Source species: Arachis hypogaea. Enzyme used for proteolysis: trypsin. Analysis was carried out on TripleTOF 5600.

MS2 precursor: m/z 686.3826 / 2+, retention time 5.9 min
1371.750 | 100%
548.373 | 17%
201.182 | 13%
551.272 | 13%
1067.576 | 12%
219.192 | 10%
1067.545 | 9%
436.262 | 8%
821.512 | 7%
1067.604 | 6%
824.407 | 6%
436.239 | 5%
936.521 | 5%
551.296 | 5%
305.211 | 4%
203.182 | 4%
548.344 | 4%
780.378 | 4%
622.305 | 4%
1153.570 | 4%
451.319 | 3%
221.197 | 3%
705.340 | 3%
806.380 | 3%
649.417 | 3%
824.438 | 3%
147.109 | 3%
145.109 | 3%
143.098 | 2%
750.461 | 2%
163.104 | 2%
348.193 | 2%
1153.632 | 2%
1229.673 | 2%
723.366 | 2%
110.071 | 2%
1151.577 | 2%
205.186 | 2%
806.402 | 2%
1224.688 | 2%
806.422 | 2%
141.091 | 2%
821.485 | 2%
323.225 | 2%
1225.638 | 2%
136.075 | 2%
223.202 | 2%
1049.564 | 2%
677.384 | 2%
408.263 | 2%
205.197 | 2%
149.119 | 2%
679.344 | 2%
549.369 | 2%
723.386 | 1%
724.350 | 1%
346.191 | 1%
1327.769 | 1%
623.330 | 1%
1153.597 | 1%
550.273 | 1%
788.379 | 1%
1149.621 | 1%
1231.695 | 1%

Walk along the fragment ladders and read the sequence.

The precursor sits at m/z 686.3826 with charge 2+, so the neutral mass is 1370.751 Da.

y ladder (C-terminus first), start = water + proton (19.018):
y1 451.319: +432.301 = K(+304.21)
y2 548.373: +97.054 = P
y3 649.417: +101.044 = T
y4 750.461: +101.044 = T
y5 821.512: +71.051 = A
y6 936.521: +115.009 = D
Subtract the last y ion from the whole peptide (MH+): 435.24 = M with the terminal +304.21

The b-ion series, read from the N-terminus, with a start of 1.007 (one proton):
b1 436.262: +435.255 = M with the terminal +304.21
b2 551.272: +115.010 = D
b3 622.305: +71.033 = A
b4 723.366: +101.061 = T
b5 824.407: +101.041 = T
From the last b ion up to MH+ less water: 529.34 = possibly K(+304.21) + P

Calculated mass 1370.769 Da; matched peptide (itraq8)-MDATTPK(itraq8).

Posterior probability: 0.99
Assigned peaks:
* 548.373 = y2
* 551.272 = b2
* 436.262 = b1
* 821.512 = y5
* 824.407 = b5
* 936.521 = y6
* 305.211 = intact tag
* 622.305 = b3
* 451.319 = y1
* 649.417 = y3
* 750.461 = y4
* 723.366 = b4
* 806.402 = b5-H2O
* 677.384 = precursor-H2O++
* 408.263 = a1